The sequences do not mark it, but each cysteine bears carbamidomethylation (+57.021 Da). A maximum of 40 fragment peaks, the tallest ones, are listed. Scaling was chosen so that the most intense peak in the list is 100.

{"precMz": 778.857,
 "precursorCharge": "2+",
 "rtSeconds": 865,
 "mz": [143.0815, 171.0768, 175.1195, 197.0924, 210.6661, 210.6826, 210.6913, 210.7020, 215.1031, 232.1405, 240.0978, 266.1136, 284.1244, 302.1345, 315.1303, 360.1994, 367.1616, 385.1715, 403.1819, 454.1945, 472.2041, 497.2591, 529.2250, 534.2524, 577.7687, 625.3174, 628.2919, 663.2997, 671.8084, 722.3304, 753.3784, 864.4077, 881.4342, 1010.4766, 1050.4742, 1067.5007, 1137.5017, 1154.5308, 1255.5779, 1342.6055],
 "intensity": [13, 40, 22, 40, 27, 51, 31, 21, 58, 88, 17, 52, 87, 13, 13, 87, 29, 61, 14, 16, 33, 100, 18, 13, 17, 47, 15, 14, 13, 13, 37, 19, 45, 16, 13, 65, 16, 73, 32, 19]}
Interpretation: [+42.0106]-ATSTSGEQQQHQGR - 99%
Calculated mass: 1555.6975 Da; Explained intensity: 78%; Backbone bonds with an ion: 13 of 13; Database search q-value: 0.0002; Species: Macrostomum lignano; Residues the ladder does not order: none
Marked peaks:
175.1195,y1
232.1405,y2
360.1994,y3
497.2591,y4
625.3174,y5
753.3784,y6
881.4342,y7
1010.4766,y8
1067.5007,y9
534.2524,y9++
1154.5308,y10
577.7687,y10++
1255.5779,y11
628.2919,y11++
1342.6055,y12
671.8084,y12++
722.3304,y13++
215.1031,b2
302.1345,b3
403.1819,b4
864.4077,y7-NH3
1050.4742,y9-NH3
1137.5017,y10-NH3
197.0924,b2-H2O
284.1244,b3-H2O
385.1715,b4-H2O
472.2041,b5-H2O
529.2250,b6-H2O
315.1303,int(GEQ)

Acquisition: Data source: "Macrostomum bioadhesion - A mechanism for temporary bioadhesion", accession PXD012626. The sample is from Macrostomum lignano. Sample details: strain: DV1; material: tail tissue; extract: deglycosylated. Proteins were digested with trypsin. The measurements used Q Exactive as the mass spectrometer and HCD for fragmentation.